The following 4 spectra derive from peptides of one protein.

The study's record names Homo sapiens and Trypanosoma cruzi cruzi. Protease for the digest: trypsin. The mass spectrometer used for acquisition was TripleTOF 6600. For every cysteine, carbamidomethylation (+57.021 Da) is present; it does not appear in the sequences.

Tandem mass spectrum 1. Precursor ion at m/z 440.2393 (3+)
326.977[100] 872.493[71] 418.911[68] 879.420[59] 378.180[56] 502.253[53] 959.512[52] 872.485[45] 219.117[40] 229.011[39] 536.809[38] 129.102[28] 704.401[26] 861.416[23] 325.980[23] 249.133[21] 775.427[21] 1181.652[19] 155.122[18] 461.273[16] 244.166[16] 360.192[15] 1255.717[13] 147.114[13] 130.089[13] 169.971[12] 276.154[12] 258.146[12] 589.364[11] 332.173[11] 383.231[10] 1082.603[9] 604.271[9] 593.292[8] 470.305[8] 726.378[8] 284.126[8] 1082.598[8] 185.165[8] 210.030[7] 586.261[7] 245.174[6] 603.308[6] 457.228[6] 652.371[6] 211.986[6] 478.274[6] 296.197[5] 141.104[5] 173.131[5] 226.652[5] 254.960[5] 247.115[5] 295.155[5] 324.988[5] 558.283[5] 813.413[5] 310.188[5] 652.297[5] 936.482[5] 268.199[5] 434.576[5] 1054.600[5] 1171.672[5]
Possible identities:
#1 M[+15.9949]VLSPADKTNVK	99%
What each peak is: 147.114 y1, 461.273 y4, 589.364 y5, 704.401 y6, 775.427 y7, 872.485 y8, 959.512 y9, 536.809 y10^2, 1171.672 y11, 247.115 b2, 360.192 b3, 129.102 y1-H2O, 130.089 y1-NH3, 1054.600 y10-H2O, 296.197 b3-CH4SO, 383.231 b4-CH4SO, 219.117 a2, 418.911 prec-CH4SO^3, 284.126 internal-PAD

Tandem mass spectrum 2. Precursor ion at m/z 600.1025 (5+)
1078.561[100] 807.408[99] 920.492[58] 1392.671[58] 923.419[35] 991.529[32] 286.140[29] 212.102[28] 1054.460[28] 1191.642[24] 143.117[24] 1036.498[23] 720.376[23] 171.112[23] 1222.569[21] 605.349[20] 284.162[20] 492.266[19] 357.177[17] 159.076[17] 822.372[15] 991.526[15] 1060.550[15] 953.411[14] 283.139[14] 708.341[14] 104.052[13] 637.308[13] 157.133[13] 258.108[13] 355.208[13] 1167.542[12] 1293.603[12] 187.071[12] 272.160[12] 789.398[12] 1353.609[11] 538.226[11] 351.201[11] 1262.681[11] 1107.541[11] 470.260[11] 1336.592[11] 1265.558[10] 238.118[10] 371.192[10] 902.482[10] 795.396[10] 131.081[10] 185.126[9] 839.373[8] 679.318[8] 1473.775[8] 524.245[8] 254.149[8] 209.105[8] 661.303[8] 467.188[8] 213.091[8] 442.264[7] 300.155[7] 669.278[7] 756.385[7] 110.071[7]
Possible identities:
#1 VADALTNAVAHVDDMPNALSALSDLHAHK	99%
What each peak is: 355.208 y3, 492.266 y4, 605.349 y5, 720.376 y6, 807.408 y7, 920.492 y8, 991.529 y9, 1078.561 y10, 1191.642 y11, 1262.681 y12, 1473.775 y14, 171.112 b2, 286.140 b3, 357.177 b4, 470.260 b5, 756.385 b8, 1392.671 b14, 789.398 y7-H2O, 902.482 y8-H2O, 1060.550 y10-H2O, 143.117 a2, 442.264 a5, 131.081 internal-SA-CO, 157.133 internal-AL-CO, 159.076 internal-SA, 185.126 internal-AL, 187.071 internal-AD, 212.102 internal-PN, 254.149 internal-ALS-H2O, 258.108 internal-ADA, 272.160 internal-ALS, 283.139 internal-PNA, 300.155 internal-DAL, 371.192 internal-ADAL, 467.188 internal-HVDD, 104.052 imm(M), 110.071 imm(H)

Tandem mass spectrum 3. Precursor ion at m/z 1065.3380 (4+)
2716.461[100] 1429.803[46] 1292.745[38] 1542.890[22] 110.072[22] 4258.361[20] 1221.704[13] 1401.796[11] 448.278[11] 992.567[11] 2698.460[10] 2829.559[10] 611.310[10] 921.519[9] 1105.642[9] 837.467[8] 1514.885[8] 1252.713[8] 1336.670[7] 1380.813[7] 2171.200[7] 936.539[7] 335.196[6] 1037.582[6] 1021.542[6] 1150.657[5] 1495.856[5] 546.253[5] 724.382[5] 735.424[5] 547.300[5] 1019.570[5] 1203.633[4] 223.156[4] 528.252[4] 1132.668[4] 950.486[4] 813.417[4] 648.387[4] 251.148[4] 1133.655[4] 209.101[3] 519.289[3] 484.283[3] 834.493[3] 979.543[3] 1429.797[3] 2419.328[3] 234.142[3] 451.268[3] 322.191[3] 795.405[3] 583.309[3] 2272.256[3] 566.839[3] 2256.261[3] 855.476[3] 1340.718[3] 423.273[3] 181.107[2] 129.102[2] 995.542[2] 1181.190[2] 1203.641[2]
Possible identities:
#1 LLSHCLLVTLAAHLPAEFTPAVHASLDKFLASVSTVLTSK	99%
What each peak is: 234.142 y2, 335.196 y3, 448.278 y4, 648.387 y6, 735.424 y7, 834.493 y8, 921.519 y9, 992.567 y10, 1105.642 y11, 1252.713 y12, 1380.813 y13, 1495.856 y14, 2171.200 y21, 2272.256 y22, 2419.328 y23, 2716.461 y26, 2829.559 y27, 451.268 b4, 724.382 b6, 837.467 b7, 936.539 b8, 1037.582 b9, 519.289 b9^2, 1150.657 b10, 1221.704 b11, 1292.745 b12, 1429.797 b13, 1542.890 b14, 2256.261 b21, 129.102 y1-H2O, 2698.460 y26-H2O, 1019.570 b9-H2O, 1132.668 b10-H2O, 566.839 b10-H2O^2, 423.273 a4, 1514.885 a14, 4258.361 prec, 546.253 internal-PAEFT, 110.072 imm(H)

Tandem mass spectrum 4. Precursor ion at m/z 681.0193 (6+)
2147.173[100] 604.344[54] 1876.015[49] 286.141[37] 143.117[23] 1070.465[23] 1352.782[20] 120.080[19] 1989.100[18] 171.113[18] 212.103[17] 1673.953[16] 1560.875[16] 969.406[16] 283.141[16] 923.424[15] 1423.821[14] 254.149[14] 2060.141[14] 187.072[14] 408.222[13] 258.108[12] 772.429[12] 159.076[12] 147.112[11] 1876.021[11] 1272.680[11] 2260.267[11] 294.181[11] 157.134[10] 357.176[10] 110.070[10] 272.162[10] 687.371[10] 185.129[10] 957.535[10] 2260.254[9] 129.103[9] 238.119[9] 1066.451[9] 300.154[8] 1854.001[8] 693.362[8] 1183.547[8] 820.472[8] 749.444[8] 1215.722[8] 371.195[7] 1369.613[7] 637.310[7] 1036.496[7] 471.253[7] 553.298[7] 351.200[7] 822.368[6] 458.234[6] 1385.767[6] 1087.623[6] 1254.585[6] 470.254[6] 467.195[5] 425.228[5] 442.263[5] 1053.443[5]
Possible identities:
#1 VADALTNAVAHVDDM[+15.9949]PNALSALSDLHAHKLRVDPVNFK	99%
What each peak is: 147.112 y1, 294.181 y2, 408.222 y3, 254.149 y4^2, 604.344 y5, 1087.623 y9, 1215.722 y10, 1352.782 y11, 1423.821 y12, 1560.875 y13, 1673.953 y14, 1876.021 y16, 1989.100 y17, 2060.141 y18, 2147.173 y19, 2260.254 y20, 171.113 b2, 286.141 b3, 357.176 b4, 470.254 b5, 129.103 y1-H2O, 772.429 y13-NH3^2, 553.298 b6-H2O, 143.117 a2, 442.263 a5, 157.134 internal-AL-CO, 159.076 internal-SA, 185.129 internal-AL, 187.072 internal-AD, 212.103 internal-PN, 258.108 internal-ADA, 272.162 internal-ALS, 283.141 internal-PNA, 300.154 internal-DAL, 371.195 internal-ADAL, 110.070 imm(H), 120.080 imm(F)

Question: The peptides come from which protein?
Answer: Hemoglobin subunit alpha (HBA1, P69905, Homo sapiens).

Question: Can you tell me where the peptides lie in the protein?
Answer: MVLSPADKTNVK (1-12), VADALTNAVAHVDDMPNALSALSDLHAHK (63-91), VADALTNAVAHVDDMPNALSALSDLHAHKLRVDPVNFK (63-100), LLSHCLLVTLAAHLPAEFTPAVHASLDKFLASVSTVLTSK (101-140).

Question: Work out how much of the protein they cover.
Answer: 90 of 142 residues; coverage 63%.